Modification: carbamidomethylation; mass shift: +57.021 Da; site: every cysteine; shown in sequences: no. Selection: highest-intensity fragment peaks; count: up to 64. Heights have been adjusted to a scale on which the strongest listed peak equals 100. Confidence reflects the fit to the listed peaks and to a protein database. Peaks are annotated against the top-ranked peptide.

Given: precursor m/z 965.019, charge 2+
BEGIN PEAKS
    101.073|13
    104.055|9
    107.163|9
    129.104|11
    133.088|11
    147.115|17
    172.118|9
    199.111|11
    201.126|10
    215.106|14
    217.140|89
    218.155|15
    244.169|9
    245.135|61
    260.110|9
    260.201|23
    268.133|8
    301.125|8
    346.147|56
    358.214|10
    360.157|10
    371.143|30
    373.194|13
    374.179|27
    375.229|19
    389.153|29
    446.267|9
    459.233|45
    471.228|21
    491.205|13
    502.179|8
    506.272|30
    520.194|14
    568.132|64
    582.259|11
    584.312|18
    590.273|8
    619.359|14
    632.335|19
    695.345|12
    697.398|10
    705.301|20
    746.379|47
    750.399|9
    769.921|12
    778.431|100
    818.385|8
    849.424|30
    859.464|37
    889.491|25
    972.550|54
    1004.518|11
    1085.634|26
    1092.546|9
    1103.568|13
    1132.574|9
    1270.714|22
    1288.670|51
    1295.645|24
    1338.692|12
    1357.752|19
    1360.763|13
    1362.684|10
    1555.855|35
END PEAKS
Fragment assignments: 147.115 y1; 218.155 y2; 446.267 y4; 632.335 y6; 746.379 y7; 859.464 y8; 972.550 y9; 1085.634 y10; 1270.714 y12; 1357.752 y13; 1555.855 y15; 778.431 y15++; 245.135 b2; 374.179 b3; 129.104 y1-H2O; 201.126 y2-NH3; 769.921 y15-NH3++; 217.140 a2; 199.111 int(PT); 471.228 int(PTSGQ); 584.312 int(PTSGQI); 101.073 immonium Q; 104.055 immonium M
Possible identities:
  MIEPTSGQILINGEDIAK: confident
Molecular formula: C83H141N21O29S | Calculated mass: 1927.9925 Da | Bonds covered: 12 of 17 | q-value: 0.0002
Apparently also in the isolation window: EMQMIYQDPYASLNPK/2 at m/z 964.47, with 244.169 y2; 358.214 y3; 389.153 b3; 520.194 b4; 889.491 y8; 1004.518 y9; 1132.574 y10; 1295.645 y11

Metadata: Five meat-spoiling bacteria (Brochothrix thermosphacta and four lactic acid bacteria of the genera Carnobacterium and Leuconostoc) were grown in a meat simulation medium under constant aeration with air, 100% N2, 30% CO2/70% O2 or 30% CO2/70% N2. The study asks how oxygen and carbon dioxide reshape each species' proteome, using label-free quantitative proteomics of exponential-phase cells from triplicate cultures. The peptides result from digestion with trypsin. Peptides were fragmented with HCD and the spectra were recorded on Q Exactive HF-X.